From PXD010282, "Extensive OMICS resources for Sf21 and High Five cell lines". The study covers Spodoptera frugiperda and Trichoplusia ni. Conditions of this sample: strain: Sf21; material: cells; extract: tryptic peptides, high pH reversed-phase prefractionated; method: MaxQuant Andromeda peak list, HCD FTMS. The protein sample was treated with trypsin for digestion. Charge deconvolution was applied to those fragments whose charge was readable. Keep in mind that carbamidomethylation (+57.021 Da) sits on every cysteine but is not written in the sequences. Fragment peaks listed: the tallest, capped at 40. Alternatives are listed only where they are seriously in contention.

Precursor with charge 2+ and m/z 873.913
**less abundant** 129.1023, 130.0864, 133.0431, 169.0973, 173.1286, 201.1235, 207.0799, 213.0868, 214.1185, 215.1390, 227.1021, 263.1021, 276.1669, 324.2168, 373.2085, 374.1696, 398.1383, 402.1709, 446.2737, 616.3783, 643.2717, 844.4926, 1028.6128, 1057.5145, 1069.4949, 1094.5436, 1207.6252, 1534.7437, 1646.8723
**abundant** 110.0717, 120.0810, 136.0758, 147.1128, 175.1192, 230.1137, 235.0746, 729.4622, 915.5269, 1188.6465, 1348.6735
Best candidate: M[Oxidation]SYAALSNEDIEFIK (prob. 90%)
Modified residues: oxidation on M1; Elemental formula: C77H119N17O27S; Calculated monoisotopic mass: 1745.8182 Da; Explained intensity: 29%; Cleavages seen: 5 of 14; Measured neutral mass: 1745.811 Da; Order not fixed by the main ion series: M1-S2, S7-I14
Explained peaks:
120.0810,immonium F
129.1023,y1-H2O+
130.0864,y1-NH3+
136.0758,immonium Y
147.1128,y1+
207.0799,a2+
235.0746,b2+
398.1383,b3+
1094.5436,y9+
1207.6252,y10+